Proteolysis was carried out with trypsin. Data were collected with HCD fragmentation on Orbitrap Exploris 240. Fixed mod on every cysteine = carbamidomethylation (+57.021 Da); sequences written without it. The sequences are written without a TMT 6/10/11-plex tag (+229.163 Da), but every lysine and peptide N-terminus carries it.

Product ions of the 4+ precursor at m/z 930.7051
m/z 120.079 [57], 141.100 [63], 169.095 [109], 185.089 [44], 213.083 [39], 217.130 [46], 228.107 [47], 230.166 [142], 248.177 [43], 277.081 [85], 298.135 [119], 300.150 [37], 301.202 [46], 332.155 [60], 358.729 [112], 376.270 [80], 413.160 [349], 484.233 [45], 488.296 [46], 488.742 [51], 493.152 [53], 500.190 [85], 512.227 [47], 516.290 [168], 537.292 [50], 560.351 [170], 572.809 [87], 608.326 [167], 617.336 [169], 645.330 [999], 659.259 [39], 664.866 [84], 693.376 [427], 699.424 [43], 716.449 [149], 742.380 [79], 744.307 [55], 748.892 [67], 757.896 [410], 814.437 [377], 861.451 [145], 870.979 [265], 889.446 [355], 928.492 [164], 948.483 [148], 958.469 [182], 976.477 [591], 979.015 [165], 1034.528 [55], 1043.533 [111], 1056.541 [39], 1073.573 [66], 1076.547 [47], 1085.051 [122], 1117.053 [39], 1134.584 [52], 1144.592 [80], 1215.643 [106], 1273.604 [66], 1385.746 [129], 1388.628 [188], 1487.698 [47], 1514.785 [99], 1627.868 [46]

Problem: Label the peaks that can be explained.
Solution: 376.27 (y1+); 560.35 (y3+); 716.45 (y4+); 358.73 (y4++); 1073.57 (y7+); 537.29 (y7++); 572.81 (y8++); 1215.64 (y9+); 608.33 (y9++); 664.87 (y10++); 1385.75 (y11+); 693.38 (y11++); 1514.79 (y12+); 757.90 (y12++); 1627.87 (y13+); 814.44 (y13++); 870.98 (y14++); 928.49 (y15++); 979.02 (y16++); 1043.53 (y17++); 1117.05 (y18++); 301.20 (b1+); 516.29 (b3+); 645.33 (b4+); 742.38 (b5+); 889.45 (b6+); 976.48 (b7+); 1273.60 (b10+); 1388.63 (b11+); 1487.70 (b12+); 699.42 (y4-NH3+); 1056.54 (y7-NH3+); 748.89 (y12-H2O++); 1034.53 (y17-H2O++); 1085.05 (y18-CH4SO++); 958.47 (b7-H2O+); 488.30 (a3+); 617.34 (a4+); 861.45 (a6+); 948.48 (a7+); 141.10 (internal-PA-CO); 169.10 (internal-PA); 185.09 (internal-SP); 277.08 (internal-M[Oxidation]E); 298.14 (internal-PAE); 300.15 (internal-LEG); 332.16 (internal-PFS); 413.16 (internal-PAED); 493.15 (internal-M[Oxidation]ETD); 512.23 (internal-PAEDV); 659.26 (internal-PAEDVM[Oxidation]); 120.08 (imm(F)); 230.17 (whole tag)

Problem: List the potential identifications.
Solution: ASQEPFSPAEDVM[Oxidation]ETDLLEGLAANQDRPSK - very high, 99%

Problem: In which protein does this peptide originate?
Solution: TP53-binding protein 1 (Tp53bp1, P70399), residues 1109 to 1138; the same sequence is also encoded elsewhere (other genes: 1).

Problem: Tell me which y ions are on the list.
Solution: y1, y3, y4, y7, y8, y9, y10, y11, y12, y13, y14, y15, y16, y17 and y18.

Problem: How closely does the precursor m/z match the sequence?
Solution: The computed m/z is 930.7173; the error is therefore -13.1 ppm.